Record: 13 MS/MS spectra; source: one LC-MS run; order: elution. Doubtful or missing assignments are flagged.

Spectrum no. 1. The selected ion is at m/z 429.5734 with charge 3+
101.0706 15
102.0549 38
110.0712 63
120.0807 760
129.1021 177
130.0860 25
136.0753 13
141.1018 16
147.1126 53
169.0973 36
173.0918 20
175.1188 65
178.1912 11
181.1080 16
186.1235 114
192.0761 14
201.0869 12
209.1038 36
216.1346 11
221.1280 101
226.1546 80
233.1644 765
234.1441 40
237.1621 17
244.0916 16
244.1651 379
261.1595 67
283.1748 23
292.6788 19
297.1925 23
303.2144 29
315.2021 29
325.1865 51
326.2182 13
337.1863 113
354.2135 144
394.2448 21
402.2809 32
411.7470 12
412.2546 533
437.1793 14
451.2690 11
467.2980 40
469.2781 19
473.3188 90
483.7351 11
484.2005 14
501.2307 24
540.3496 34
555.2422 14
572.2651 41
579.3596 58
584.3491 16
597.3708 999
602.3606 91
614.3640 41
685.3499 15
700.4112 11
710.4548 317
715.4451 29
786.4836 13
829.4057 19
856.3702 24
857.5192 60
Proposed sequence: KDQEALEAVKR (prob. 90%)
Precursor mass error: -0.5 ppm
Peak assignments: immonium Q at 101.07, immonium E at 102.05, y1 at 175.12, a2 at 216.13, y4++ at 237.16, y5-H2O++ at 292.68, y2 at 303.21, y3 at 402.28, y4 at 473.32, b4-NH3 at 484.20, b4 at 501.23, b5-NH3 at 555.24, b5 at 572.27, y5-H2O at 584.35, y5 at 602.36, b6 at 685.35, y6 at 715.45, y7 at 786.48

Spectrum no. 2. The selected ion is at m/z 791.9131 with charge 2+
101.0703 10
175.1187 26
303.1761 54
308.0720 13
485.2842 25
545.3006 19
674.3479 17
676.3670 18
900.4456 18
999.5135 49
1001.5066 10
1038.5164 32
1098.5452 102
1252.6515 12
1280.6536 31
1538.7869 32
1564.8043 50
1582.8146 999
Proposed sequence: LSQRPTPEELEQR (prob. 99%)
Precursor mass error: +0.4 ppm
Peak assignments: immonium Q at 101.07, y1 at 175.12, y2 at 303.18, b4 at 485.28, y4 at 545.30, y5 at 674.35, y7 at 900.45, y8 at 1001.51, b9 at 1038.52, y9 at 1098.55, a11 at 1252.65, b11 at 1280.65, parent at 1582.81

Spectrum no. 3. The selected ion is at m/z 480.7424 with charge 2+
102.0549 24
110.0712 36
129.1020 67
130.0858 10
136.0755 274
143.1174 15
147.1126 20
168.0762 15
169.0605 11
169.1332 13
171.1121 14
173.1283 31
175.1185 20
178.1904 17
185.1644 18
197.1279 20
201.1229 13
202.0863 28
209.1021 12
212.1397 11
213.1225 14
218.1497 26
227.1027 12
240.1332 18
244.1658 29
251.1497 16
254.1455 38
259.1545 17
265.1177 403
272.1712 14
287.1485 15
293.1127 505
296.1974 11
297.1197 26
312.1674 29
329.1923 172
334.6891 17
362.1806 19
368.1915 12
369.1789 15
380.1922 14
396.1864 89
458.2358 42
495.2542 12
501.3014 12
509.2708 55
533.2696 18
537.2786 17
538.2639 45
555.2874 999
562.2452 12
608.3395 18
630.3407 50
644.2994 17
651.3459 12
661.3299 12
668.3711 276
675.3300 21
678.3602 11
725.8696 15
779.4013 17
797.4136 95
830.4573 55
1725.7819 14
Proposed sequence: YEIPEGPR (prob. 99%)
Precursor mass error: -1.0 ppm
Peak assignments: immonium E at 102.05, immonium Y at 136.08, y1 at 175.12, internal PE at 227.10, a2 at 265.12, y2 at 272.17, b2 at 293.11, y3-NH3 at 312.17, y3 at 329.19, y6++ at 334.69, y4 at 458.24, y5-H2O at 537.28, y5-NH3 at 538.26, y5 at 555.29, y6-NH3 at 651.35, y6 at 668.37, y7-H2O at 779.40, y7 at 797.41

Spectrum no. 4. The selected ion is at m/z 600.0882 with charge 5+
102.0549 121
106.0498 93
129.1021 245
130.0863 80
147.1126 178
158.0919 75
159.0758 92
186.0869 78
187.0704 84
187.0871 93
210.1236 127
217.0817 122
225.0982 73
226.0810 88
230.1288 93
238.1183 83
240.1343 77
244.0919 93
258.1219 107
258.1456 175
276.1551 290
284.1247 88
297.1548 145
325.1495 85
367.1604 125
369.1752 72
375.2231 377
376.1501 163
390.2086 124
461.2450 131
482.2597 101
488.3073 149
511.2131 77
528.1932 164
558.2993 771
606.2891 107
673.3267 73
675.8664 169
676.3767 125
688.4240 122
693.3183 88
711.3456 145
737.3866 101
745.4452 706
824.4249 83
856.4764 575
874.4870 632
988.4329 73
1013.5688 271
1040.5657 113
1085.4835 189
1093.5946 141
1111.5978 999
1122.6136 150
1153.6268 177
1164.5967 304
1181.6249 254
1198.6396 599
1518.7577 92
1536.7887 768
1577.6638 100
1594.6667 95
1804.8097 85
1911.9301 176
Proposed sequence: VLVHRPHGPELDADPYDPGEEDPAQSR (prob. 90%)
Precursor mass error: -0.5 ppm
Peak assignments: immonium E at 102.05, y1-NH3 at 158.09, internal GPE at 284.12, internal PAQ at 297.15, internal DPY at 376.15, y3 at 390.21, y4 at 461.25, internal PGEED at 528.19, y5 at 558.30, y6 at 673.33, b12++ at 675.87, y9 at 988.43, y10 at 1085.48, b10 at 1122.61, b14 at 1536.79, b17 at 1911.93

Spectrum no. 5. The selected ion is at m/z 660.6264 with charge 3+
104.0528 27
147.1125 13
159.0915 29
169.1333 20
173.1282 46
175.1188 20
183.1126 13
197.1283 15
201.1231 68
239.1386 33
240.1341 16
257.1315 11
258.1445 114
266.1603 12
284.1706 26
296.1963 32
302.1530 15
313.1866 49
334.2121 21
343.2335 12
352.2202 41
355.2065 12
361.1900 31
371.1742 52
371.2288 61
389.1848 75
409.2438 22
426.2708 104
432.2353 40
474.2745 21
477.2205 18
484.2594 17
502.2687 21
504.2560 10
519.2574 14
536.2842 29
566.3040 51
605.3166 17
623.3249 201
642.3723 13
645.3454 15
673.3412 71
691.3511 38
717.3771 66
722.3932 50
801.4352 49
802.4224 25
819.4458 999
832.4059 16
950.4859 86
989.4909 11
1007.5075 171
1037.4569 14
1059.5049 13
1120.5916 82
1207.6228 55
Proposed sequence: WDSC(+57.02)DSLNGLDPSEKEK (prob. 60%) / something unlisted (prob. 40%)
Peak assignments: y1 at 147.11, immonium W at 159.09, y2-H2O at 258.14, y5-NH3++ at 302.15, y6 at 717.38, y7 at 832.41

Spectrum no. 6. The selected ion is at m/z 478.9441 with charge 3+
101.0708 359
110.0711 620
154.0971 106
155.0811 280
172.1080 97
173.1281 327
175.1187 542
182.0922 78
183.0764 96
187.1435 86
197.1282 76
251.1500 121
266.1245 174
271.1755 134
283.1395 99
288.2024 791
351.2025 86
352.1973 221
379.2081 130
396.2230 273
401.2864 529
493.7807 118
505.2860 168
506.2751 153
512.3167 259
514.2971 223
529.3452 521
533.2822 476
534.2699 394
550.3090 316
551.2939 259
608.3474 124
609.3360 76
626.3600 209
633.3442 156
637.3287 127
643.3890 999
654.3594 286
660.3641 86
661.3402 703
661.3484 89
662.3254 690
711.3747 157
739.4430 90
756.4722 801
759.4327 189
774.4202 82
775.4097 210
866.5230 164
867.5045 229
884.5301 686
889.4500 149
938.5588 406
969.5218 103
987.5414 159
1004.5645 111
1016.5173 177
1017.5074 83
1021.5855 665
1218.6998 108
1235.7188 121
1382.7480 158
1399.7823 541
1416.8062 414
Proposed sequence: QATLHQLNQILR (prob. 99%)
Precursor mass error: +0.1 ppm
Peak assignments: a1 at 101.07, immonium H at 110.07, a2 at 172.11, y1 at 175.12, b2-H2O at 182.09, b2-NH3 at 183.08, internal LH at 251.15, internal HQ at 266.12, y2-NH3 at 271.18, b3-H2O at 283.14, y2 at 288.20, internal TLH at 352.20, internal LHQ at 379.21, b4-H2O at 396.22, y3 at 401.29, y4-NH3 at 512.32, y4 at 529.35, b5-H2O at 533.28, b5-NH3 at 534.27, b5 at 551.29, y5-NH3 at 626.36, y5 at 643.39, b6-H2O at 661.34, b6-NH3 at 662.33, y6-NH3 at 739.44, y6 at 756.47, b7-H2O at 774.42, b7-NH3 at 775.41, y7-NH3 at 867.50, y7 at 884.53, b8-NH3 at 889.45, y8-NH3 at 1004.56, b9-H2O at 1016.52, b9-NH3 at 1017.51, y8 at 1021.59, y10-NH3 at 1218.70, y10 at 1235.72

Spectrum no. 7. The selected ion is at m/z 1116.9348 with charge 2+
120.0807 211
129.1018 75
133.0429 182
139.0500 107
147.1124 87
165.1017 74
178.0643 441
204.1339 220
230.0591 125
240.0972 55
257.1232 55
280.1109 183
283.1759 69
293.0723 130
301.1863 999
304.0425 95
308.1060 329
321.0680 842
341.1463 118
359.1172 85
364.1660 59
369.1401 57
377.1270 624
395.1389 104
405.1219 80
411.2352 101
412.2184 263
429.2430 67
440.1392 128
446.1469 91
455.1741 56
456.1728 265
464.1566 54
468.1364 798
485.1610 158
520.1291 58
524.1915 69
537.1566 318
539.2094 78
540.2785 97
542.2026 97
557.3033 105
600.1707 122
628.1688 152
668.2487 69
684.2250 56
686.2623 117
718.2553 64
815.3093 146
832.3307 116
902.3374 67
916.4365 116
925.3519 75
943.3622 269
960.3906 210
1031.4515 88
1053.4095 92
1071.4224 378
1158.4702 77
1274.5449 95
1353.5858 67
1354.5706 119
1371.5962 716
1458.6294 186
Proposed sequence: C(+57.02)C(+57.02)FC(+57.02)FSPGGEDTEEQQPGK (prob. 99%)
Precursor mass error: -0.3 ppm
Peak assignments: immonium F at 120.08, y1-H2O at 129.10, a1 at 133.04, y1 at 147.11, y2 at 204.13, internal QQ at 257.12, internal C(+57.02)F-CO at 280.11, y3-H2O at 283.18, a2 at 293.07, y3 at 301.19, internal C(+57.02)F at 308.11, b2 at 321.07, internal PGGE at 341.15, internal GGED at 359.12, internal C(+57.02)FS-H2O at 377.13, internal C(+57.02)FS at 395.14, y4-H2O at 411.24, y4-NH3 at 412.22, y4 at 429.24, a3 at 440.14, internal FC(+57.02)F at 455.17, internal PGGED at 456.17, b3 at 468.14, y5-NH3 at 540.28, internal FC(+57.02)FS at 542.20, y5 at 557.30, a4 at 600.17, b4 at 628.17, y8 at 916.44, y12 at 1274.54, y13-H2O at 1353.59, y13-NH3 at 1354.57, y13 at 1371.60, y14 at 1458.63

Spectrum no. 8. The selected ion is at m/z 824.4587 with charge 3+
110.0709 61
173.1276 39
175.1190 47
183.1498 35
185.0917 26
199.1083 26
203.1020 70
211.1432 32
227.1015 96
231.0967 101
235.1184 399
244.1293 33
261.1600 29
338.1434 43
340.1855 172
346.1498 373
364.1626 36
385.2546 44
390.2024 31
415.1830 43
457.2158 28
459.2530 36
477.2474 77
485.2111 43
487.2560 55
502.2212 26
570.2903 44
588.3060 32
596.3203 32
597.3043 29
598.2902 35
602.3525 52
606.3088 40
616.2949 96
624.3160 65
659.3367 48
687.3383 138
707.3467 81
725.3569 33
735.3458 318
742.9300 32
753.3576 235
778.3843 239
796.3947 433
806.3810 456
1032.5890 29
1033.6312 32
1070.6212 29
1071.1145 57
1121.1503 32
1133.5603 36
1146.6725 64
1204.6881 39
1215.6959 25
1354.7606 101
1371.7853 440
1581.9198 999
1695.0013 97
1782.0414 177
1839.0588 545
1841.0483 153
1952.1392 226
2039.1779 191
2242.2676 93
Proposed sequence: TETTSLGSLPLPAGPPATAPARPLR (prob. 99%)
Precursor mass error: -0.0 ppm
Peak assignments: y1 at 175.12, internal LP-CO at 183.15, a2 at 203.10, internal LP at 211.14, b2 at 231.10, internal ATA at 244.13, y3 at 385.25, b4-H2O at 415.18, b5-H2O at 502.22, y12++ at 602.35, y15++ at 742.93, y10-NH3 at 1032.59, y22++ at 1070.62, y22++ isotope at 1071.11, y23++ at 1121.15, y11 at 1146.67, y14-NH3 at 1354.76, y14 at 1371.79, y16 at 1581.92, y17 at 1695.00, y18 at 1782.04, y19 at 1839.06, y20 at 1952.14, y21 at 2039.18

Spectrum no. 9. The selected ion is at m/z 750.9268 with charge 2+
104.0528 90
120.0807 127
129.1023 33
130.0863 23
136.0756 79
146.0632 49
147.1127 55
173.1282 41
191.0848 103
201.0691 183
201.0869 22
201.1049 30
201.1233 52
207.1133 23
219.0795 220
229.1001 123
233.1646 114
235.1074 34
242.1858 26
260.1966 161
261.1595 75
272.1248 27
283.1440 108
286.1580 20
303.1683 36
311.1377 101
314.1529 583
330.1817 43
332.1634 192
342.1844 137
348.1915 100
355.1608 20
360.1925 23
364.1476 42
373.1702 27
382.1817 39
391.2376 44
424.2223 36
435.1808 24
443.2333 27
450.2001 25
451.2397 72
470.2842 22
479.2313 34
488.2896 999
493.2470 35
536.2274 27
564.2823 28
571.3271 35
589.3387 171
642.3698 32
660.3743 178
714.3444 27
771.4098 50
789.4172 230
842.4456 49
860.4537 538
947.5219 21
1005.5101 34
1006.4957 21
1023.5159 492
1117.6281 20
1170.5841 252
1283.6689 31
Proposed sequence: IGNVGIVMSLEQIK (prob. 90%)
Precursor mass error: +0.6 ppm
Peak assignments: immonium M at 104.05, y1-H2O at 129.10, y1-NH3 at 130.09, y1 at 147.11, y2-H2O at 242.19, y2 at 260.20, b5-NH3 at 424.22, y8 at 947.52, y10 at 1117.63

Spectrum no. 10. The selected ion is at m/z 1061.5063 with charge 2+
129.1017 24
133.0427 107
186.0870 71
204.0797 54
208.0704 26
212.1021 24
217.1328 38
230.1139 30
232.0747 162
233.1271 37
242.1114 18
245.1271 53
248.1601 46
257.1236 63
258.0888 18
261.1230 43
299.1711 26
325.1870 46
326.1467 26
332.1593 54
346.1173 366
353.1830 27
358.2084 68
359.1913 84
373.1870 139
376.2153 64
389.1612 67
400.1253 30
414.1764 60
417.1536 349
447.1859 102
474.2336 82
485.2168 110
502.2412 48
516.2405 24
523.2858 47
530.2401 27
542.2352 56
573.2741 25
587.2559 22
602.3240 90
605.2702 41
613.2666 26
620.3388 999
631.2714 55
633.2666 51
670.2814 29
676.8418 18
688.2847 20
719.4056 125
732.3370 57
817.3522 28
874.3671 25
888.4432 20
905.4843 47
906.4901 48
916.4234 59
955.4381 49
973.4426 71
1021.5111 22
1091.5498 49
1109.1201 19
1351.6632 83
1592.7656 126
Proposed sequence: C(+57.02)ANALGPSPYADWVPFQTK (prob. 99%)
Precursor mass error: -0.4 ppm
Peak assignments: y1-H2O at 129.10, a1 at 133.04, internal AN at 186.09, a2 at 204.08, internal QT-H2O at 212.10, internal PF-CO at 217.13, internal QT at 230.11, b2 at 232.07, internal PY-CO at 233.13, internal GPS at 242.11, internal PF at 245.13, y2 at 248.16, internal ANA at 257.12, internal PY at 261.12, internal NAL at 299.17, internal PYA at 332.16, b3 at 346.12, y3-H2O at 358.21, y3-NH3 at 359.19, internal PFQ at 373.19, y3 at 376.22, a4 at 389.16, b4-NH3 at 400.13, b4 at 417.15, internal PYAD at 447.19, internal PFQT at 474.23, a5 at 502.24, internal PSPYA at 516.24, y4 at 523.29, b5 at 530.24, b6 at 587.26, y5-H2O at 602.32, y5 at 620.34, internal PSPYAD at 631.27, internal PYADW at 633.27, y6 at 719.41, internal PYADWV at 732.34, y7 at 905.48, y7 isotope at 906.49, y9 at 1091.55, y11 at 1351.66, y14 at 1592.77

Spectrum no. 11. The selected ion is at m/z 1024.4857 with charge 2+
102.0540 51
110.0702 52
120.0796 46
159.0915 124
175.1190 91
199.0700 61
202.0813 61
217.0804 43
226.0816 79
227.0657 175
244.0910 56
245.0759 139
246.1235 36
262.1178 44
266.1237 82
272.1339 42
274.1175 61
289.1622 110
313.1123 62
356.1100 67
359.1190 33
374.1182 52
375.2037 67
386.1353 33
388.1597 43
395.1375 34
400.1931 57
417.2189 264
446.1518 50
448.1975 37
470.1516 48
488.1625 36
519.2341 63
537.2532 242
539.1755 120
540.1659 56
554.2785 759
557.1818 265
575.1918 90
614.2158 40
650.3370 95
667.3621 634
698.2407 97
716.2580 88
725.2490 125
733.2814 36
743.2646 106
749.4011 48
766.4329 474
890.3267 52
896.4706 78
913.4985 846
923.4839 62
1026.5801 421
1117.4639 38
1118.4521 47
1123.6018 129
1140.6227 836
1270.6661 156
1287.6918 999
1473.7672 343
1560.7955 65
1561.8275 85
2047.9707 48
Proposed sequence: EDENSWFNLFVIHQNR (prob. 99%)
Precursor mass error: +1.0 ppm
Peak assignments: a1 at 102.05, immonium H at 110.07, immonium F at 120.08, immonium W at 159.09, y1 at 175.12, internal NS at 202.08, a2 at 217.08, internal EN-H2O at 226.08, b2-H2O at 227.07, internal EN at 244.09, b2 at 245.08, internal SW-CO at 246.12, internal FN at 262.12, internal HQ at 266.12, y2-NH3 at 272.13, internal SW at 274.12, y2 at 289.16, b3-H2O at 356.11, internal DEN at 359.12, b3 at 374.12, internal FNL at 375.20, internal NSW at 388.16, y3-NH3 at 400.19, y3 at 417.22, internal DENS at 446.15, internal WFN at 448.20, b4-H2O at 470.15, b4 at 488.16, y4-NH3 at 537.25, y4 at 554.28, b5-H2O at 557.18, b5 at 575.19, y5-NH3 at 650.34, y5 at 667.36, b6-H2O at 743.26, y6-NH3 at 749.40, y6 at 766.43, b7-H2O at 890.33, y7-NH3 at 896.47, y7 at 913.50, y8 at 1026.58, b9-H2O at 1117.46, y9-NH3 at 1123.60, y9 at 1140.62, y10-NH3 at 1270.67, y10 at 1287.69, y11 at 1473.77, y12 at 1560.80

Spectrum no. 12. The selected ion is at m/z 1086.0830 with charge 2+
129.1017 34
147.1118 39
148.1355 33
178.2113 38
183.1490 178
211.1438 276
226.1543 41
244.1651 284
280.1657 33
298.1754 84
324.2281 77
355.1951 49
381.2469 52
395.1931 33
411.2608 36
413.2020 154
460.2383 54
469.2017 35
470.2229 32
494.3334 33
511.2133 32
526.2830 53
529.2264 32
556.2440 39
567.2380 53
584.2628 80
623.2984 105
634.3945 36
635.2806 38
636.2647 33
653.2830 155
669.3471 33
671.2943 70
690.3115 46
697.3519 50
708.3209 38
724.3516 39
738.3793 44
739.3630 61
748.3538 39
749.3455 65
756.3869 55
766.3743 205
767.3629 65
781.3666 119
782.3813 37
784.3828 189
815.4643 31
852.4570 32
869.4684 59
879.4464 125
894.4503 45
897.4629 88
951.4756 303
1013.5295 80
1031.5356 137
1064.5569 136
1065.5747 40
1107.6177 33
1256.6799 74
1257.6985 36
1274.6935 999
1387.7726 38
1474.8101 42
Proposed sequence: IPLSDGNSIPIIGLGTYSEPK (prob. 99%)
Precursor mass error: -0.3 ppm
Peak assignments: y1-H2O at 129.10, y1 at 147.11, a2 at 183.15, b2 at 211.14, y2-H2O at 226.15, y2 at 244.17, internal PLS-H2O at 280.17, internal PLS at 298.18, b3 at 324.23, y3-H2O at 355.20, internal PIIG at 381.25, b4 at 411.26, internal PLSD at 413.20, y4 at 460.24, internal PLSDG at 470.22, internal PIIGL at 494.33, b5 at 526.28, internal PLSDGN at 584.26, y5 at 623.30, b7 at 697.35, y6 at 724.35, a8 at 756.39, b8-H2O at 766.37, b8-NH3 at 767.36, y7 at 781.37, b8 at 784.38, a9 at 869.47, b9-H2O at 879.45, y8 at 894.45, b9 at 897.46, y9 at 951.48, y10 at 1064.56, b11 at 1107.62, y12-H2O at 1256.68, y12 at 1274.69, y13 at 1387.77, y14 at 1474.81

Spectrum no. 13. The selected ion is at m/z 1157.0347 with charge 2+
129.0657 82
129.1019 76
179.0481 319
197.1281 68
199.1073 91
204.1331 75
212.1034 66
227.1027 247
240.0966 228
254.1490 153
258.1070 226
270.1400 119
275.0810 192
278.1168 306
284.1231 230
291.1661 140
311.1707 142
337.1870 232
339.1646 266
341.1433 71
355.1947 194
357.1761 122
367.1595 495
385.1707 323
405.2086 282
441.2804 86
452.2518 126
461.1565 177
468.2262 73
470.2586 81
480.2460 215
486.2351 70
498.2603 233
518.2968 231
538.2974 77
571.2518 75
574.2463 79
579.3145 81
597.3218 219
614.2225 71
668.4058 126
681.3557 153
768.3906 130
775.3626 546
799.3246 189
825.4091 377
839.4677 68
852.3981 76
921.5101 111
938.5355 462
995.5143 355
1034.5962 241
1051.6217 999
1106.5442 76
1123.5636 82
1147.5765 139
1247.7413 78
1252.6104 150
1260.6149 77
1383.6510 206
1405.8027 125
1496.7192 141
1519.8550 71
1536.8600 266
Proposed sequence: EQVC(+57.02)NWLMEQGLGSYLNSGK (prob. 99%)
Precursor mass error: -0.7 ppm
Peak assignments: y1-H2O at 129.10, y2 at 204.13, b2-H2O at 240.10, b2 at 258.11, y3 at 291.17, b3-H2O at 339.16, b3 at 357.18, y4 at 405.21, internal C(+57.02)NW at 461.16, y10++ at 498.26, y5 at 518.30, internal C(+57.02)NWL at 574.25, b5-NH3 at 614.22, y6 at 681.36, y7 at 768.39, b6-H2O at 799.32, y8 at 825.41, y10 at 995.51, y11-NH3 at 1106.54, y11 at 1123.56, y12 at 1252.61, y13 at 1383.65, y14 at 1496.72

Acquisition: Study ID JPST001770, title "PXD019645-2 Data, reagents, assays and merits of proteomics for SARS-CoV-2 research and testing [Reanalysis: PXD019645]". The study provides deep-scale proteomes of cell lines used in SARS-CoV-2 research (Calu-3, Caco-2, ACE2-transfected A549 and Vero E6) and follows proteome changes in Vero E6 cells on viral infection. It also builds spectral libraries for DIA and PRM assays of SARS-CoV-2 proteins. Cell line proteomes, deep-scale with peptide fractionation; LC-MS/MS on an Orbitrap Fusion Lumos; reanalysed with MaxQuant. Digestion: trypsin. Note that the instrument was Orbitrap Fusion Lumos.